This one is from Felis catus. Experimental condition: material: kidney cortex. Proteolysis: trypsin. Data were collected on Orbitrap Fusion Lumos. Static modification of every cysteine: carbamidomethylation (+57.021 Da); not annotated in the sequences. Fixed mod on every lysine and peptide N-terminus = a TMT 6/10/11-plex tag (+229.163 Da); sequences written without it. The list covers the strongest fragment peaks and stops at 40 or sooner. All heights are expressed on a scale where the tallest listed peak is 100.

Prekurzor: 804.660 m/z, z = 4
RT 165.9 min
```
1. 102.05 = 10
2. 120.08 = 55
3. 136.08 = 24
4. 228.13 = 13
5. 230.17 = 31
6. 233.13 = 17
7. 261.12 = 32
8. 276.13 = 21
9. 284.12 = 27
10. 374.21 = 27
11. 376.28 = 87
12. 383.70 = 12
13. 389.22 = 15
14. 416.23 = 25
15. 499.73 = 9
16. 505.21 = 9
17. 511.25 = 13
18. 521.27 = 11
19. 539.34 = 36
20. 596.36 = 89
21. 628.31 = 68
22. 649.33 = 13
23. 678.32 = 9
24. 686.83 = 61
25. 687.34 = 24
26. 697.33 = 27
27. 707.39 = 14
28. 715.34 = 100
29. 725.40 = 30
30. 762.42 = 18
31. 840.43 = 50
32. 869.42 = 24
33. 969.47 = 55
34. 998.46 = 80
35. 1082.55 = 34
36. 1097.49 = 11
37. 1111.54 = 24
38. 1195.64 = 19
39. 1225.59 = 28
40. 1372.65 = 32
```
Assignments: {"b5": 715.34, "y3": 596.36, "y1": 376.28, "b8": 998.46, "b4": 628.31, "y6": 969.47, "immonium F": 120.08, "y5": 840.43, "y2": 539.34, "y7": 1082.55, "internal PY": 261.12, "b11": 1372.65, "whole tag": 230.17, "y4": 725.40, "b10": 1225.59, "internal PYL": 374.21, "b5-H2O": 697.33, "internal PGE": 284.12, "b2": 416.23, "b7": 869.42, "immonium Y": 136.08, "b9": 1111.54, "internal FQ": 276.13, "y8": 1195.64, "internal PYLFQL": 762.42, "internal PY-CO": 233.13, "internal LFQ": 389.22, "y4-H2O": 707.39, "internal PYLFQ": 649.33, "internal PGELN": 511.25, "internal LN": 228.13, "internal FPYL": 521.27, "immonium E": 102.05}
Top candidate: GEPDSPGELNFPYLFQLLEDEGYK
Confidence in the match: high, 99%
Alternative assignments: none
PTMs: only the fixed ones | Theoretical neutral mass: 3214.6116 Da | Matched intensity: 89% | Backbone bonds with an ion: 16 of 23 | Protein: Hydroxypyruvate isomerase (putative) (HYI, A0ABI8AF89) | Protein's organism: Felis catus | Neutral mass: 3214.611 Da | Stretches of unproven order: G1-E2, P3-D4, P6-G7, P12-Q16